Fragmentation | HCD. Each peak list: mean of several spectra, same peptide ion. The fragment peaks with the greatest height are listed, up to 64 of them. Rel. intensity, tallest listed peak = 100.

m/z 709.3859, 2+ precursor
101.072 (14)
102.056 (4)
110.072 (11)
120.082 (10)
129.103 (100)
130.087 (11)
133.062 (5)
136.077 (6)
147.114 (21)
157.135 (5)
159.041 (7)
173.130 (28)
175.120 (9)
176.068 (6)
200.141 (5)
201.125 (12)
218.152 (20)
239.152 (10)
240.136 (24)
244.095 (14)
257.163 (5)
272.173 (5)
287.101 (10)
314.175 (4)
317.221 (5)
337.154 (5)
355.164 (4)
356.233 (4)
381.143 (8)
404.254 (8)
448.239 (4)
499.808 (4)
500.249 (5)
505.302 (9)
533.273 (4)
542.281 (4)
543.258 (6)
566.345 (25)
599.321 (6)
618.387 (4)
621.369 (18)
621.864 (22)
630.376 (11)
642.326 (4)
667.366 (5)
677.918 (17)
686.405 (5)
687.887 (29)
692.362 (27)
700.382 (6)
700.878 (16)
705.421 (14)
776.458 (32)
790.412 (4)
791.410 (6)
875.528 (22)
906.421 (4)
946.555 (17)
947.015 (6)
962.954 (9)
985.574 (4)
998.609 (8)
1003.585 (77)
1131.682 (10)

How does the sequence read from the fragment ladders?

The precursor ion at m/z 709.3859 carries charge 2+, so its neutral mass is 1416.757 Da.

y series (read from the C-terminus; start 19.018, water plus a proton):
y1 147.114: +128.096 = K
y2 218.152: +71.038 = A
y3 317.221: +99.069 = V
y4 404.254: +87.033 = S
y5 505.302: +101.048 = T
y6 618.387: +113.085 = L/I
y7 705.421: +87.034 = S
y8 776.458: +71.037 = A
y9 875.528: +99.070 = V
y 1003.585: +128.057 = possibly Q, or A + G
y 1131.682: +128.097 = K
Step from the final y ion to the whole peptide (MH+): 286.08 = a gap (residues unknown)

b ladder, starting at 1.007 for a proton, read from the N-terminus:
b1 159.041: +158.034 = D with the terminal +43.01
b2 287.101: +128.060 = Q
b 543.258: +256.157 = possibly K + Q
b 642.326: +99.068 = V

That gives (carb)-DQK<128.057>VASLTSVAK; these steps do not settle the rest. L stands for leucine or isoleucine, which have the same mass.

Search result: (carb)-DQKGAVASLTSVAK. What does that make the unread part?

- GA: calculated 128.059, observed 128.057
The peptide's calculated mass is 1416.757 Da.

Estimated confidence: very strong
Peak labels: y1 (147.114), y2 (218.152), y3 (317.221), y4 (404.254), y5 (505.302), y6 (618.387), y7 (705.421), y8 (776.458), y9 (875.528), y11 (1003.585), y12 (1131.682), y12 2+ (566.345), y13 2+ (630.376), b1 (159.041), b2 (287.101), b5 (543.258), b6 (642.326), y1-H2O (129.103), y1-NH3 (130.087), y2-H2O (200.141), y2-NH3 (201.125), y11-H2O (985.574), y13-H2O 2+ (621.369), y13-NH3 2+ (621.864), b9-H2O 2+ (448.239), b11-H2O 2+ (542.281), parent-H2O 2+ (700.382), parent-NH3 2+ (700.878), internal-QK (257.163), internal-KGAV (356.233), immonium Q (101.072)